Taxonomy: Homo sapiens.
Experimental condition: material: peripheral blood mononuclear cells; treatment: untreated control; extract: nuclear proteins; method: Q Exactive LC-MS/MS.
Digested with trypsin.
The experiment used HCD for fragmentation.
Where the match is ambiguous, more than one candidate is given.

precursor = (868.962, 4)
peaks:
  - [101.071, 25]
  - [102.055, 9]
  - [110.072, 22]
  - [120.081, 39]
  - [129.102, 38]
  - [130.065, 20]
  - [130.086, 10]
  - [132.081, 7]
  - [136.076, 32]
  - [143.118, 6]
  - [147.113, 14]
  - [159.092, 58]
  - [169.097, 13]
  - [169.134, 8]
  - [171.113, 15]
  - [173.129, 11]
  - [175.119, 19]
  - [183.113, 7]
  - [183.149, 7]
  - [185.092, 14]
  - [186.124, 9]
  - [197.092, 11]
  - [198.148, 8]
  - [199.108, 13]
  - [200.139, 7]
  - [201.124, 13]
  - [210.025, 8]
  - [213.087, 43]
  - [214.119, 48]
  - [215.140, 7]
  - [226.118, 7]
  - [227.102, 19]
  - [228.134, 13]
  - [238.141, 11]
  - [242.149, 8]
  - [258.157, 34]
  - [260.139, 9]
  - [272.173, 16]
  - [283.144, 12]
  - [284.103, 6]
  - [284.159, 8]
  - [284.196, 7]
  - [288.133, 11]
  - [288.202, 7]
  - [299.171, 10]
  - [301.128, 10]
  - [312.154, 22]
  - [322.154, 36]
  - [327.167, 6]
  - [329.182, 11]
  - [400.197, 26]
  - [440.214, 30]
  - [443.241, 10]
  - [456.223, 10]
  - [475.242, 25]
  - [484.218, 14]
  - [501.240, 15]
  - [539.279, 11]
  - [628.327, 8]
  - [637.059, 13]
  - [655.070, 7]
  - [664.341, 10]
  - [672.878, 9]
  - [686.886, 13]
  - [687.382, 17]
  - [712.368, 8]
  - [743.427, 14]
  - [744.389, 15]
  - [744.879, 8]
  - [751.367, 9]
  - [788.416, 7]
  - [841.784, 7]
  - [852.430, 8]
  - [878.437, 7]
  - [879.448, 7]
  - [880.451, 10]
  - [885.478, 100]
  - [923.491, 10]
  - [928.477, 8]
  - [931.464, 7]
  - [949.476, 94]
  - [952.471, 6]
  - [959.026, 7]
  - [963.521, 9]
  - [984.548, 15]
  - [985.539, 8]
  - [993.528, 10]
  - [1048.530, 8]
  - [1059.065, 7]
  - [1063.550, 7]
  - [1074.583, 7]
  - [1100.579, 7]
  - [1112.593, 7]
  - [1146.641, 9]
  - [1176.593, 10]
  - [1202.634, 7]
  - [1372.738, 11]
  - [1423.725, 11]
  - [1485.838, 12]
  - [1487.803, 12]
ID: VNWTPEINKEHLLQGLLPDVQVPTSVKDM[Oxidation]R
Match confidence: fairly high, 90%
Formula: C154H250N42O47S | Bonds covered: 14 of 29 | Precursor neutral mass: 3471.819 Da | Residues the ladder does not order: V1-N2, P5-G15, P18-V20, K27-D28
Fragment ions: 885.478 y8-CH4SO+; 949.476 y8+; 159.092 immonium W; 214.119 b2+; 322.154 y2+; 258.157 y2-CH4SO+; 440.214 PDVQ internal; 400.197 b3+; 475.242 y8++; 101.071 immonium Q; 312.154 PDV internal; 110.072 immonium H; 175.119 y1+; 687.382 y6-CH4SO+; 984.548 b17-H2O++; 501.240 b4+; 744.389 y13++; 484.218 b4-NH3+; 283.144 y4++; 539.279 PDVQV internal; 197.092 b2-NH3+; 993.528 b17++; 880.451 b15++; 299.171 LQG internal; 443.241 y8-CH4SO++; 664.341 y5+; 1176.593 y10+; 186.124 a2+; 751.367 y6+; 102.055 immonium E; 852.430 y7+; 1048.530 y9+; 928.477 b16-NH3++; 628.327 PTSVKD internal; 931.464 y8-H2O+; 284.196 GLL internal